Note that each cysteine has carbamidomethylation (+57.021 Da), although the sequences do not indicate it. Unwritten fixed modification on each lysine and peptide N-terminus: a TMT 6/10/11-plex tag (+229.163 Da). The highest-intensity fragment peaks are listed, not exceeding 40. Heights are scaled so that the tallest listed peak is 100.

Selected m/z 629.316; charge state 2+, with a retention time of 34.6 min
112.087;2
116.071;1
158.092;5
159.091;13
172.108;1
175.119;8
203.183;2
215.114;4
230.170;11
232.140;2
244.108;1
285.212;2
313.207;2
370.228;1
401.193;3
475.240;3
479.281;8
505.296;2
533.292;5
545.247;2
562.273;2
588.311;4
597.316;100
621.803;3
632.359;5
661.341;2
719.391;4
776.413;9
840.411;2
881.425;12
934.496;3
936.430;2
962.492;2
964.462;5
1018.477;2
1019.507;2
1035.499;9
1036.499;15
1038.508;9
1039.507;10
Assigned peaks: 175.119: y1+ +R | 232.140: y2+ +G | 475.240: y4+ +GW | 562.273: y5+ +S | 661.341: y6+ +V | 881.425: y8+ +GY | 840.411: b6+ | 158.092: y1-NH3+ | 215.114: y2-NH3+ | 401.193: y3-NH3+ | 545.247: y5-NH3+ | 370.228: b2-CH4SO+ | 533.292: b3-CH4SO+ | 632.359: b4-CH4SO+ | 719.391: b5-CH4SO+ | 776.413: b6-CH4SO+ | 962.492: b7-CH4SO+ | 1019.507: b8-CH4SO+ | 597.316: precursor-CH4SO++ | 112.087: immonium R-NH3 | 159.091: immonium W | 230.170: whole tag
Sequence: M(ox)GYVSGWGR (99%)
Formula: C53[13C]4H85N14[15N]O15S
Explained intensity: 71%
Cleavages seen: 7 of 8
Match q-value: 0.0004
Measured neutral mass: 1256.617 Da
Residues the ladder does not order: G2-Y3

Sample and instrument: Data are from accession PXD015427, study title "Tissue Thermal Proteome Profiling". The biological material was derived from Rattus norvegicus. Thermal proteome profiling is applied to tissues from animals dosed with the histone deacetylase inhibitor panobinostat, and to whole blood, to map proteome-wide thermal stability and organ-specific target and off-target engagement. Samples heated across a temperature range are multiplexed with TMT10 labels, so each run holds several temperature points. The proteins underwent trypsin digestion. Acquisition: HCD on Q Exactive.